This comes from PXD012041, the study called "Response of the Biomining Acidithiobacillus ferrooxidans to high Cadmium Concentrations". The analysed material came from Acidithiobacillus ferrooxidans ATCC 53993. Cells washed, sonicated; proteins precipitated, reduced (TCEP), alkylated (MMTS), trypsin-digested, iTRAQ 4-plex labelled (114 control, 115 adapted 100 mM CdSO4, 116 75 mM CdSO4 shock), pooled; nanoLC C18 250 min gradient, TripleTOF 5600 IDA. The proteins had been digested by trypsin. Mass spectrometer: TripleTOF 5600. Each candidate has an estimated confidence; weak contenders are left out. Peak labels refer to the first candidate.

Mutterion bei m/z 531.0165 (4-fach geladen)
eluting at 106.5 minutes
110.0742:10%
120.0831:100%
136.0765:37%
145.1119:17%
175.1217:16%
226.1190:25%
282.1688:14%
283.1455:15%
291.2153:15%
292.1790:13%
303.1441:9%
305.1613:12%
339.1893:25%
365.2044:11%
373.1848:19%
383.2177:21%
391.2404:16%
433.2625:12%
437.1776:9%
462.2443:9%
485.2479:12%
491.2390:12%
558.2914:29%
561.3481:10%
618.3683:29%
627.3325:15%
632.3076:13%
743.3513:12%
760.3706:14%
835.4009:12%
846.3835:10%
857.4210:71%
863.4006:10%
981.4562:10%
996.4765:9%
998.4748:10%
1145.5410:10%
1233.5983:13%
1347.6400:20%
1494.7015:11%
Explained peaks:
m/z 175.1217: y_1 +R
m/z 485.2479: y_3 +YF
m/z 632.3076: y_4 +F
m/z 760.3706: y_5 +Q
m/z 857.4210: y_6 +P
m/z 1233.5983: y_9 +GYR
m/z 1347.6400: y_10 +N
m/z 1494.7015: y_11 +F
m/z 282.1688: b_1 +[iTRAQ4plex]-H
m/z 383.2177: b_2 +T
m/z 627.3325: b_4 +PF
m/z 305.1613: y_2-NH3
m/z 743.3513: y_5-NH3
m/z 996.4765: y_7-NH3
m/z 365.2044: b_2-H2O
m/z 373.1848: internal PQF
m/z 110.0742: Imm-H
m/z 120.0831: Imm-F
m/z 136.0765: Imm-Y
Best candidate: [iTRAQ4plex]-HTPFFNGYRPQFYFR
Confidence: very strong, 99%
Runners-up: none found
Formula: C101[13C]3H137N26[15N]O22; Mass error: -6.3 ppm; Explained intensity: 58%; Bonds covered: 10 of 14; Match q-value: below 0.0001